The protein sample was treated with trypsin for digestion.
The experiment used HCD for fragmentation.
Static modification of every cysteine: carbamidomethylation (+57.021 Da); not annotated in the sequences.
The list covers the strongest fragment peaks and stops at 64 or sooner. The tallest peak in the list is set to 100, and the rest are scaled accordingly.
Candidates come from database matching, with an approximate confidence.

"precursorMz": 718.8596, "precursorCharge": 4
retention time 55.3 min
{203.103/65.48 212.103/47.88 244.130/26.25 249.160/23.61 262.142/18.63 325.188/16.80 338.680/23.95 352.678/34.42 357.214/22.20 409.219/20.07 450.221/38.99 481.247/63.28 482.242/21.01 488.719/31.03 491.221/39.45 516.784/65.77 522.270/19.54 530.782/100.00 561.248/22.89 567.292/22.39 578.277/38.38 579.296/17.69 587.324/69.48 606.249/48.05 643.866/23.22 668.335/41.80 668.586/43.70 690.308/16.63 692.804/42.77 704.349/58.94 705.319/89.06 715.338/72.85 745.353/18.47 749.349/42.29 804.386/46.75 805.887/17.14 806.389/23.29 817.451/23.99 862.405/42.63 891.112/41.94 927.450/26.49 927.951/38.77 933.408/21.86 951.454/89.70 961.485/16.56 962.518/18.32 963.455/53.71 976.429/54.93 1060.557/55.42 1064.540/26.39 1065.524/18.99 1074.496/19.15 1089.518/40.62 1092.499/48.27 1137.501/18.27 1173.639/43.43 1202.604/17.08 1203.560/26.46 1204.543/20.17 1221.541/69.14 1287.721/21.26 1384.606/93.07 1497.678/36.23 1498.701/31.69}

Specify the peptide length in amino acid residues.
Number of residues: 25.

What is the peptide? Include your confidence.
TTPNLNQHISGVILYEETFHQSTDK (very strong)

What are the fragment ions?
- 203.103: b2
- 244.130: y2-H2O
- 262.142: y2
- 325.188: int PNL
- 357.214: int ISGV
- 450.221: y4
- 561.248: y5-NH3
- 567.292: int PNLNQ
- 578.277: y5
- 668.335: y23++++
- 668.586: y23++++ 13C
- 692.804: y11++
- 704.349: int PNLNQH
- 715.338: y6
- 749.349: y12++
- 805.887: y13++
- 806.389: y13++ 13C
- 862.405: y7
- 927.450: y16++
- 927.951: y16++ 13C
- 963.455: y8
- 1074.496: y9-H2O
- 1092.499: y9
- 1221.541: y10
- 1384.606: y11
- 1497.678: y12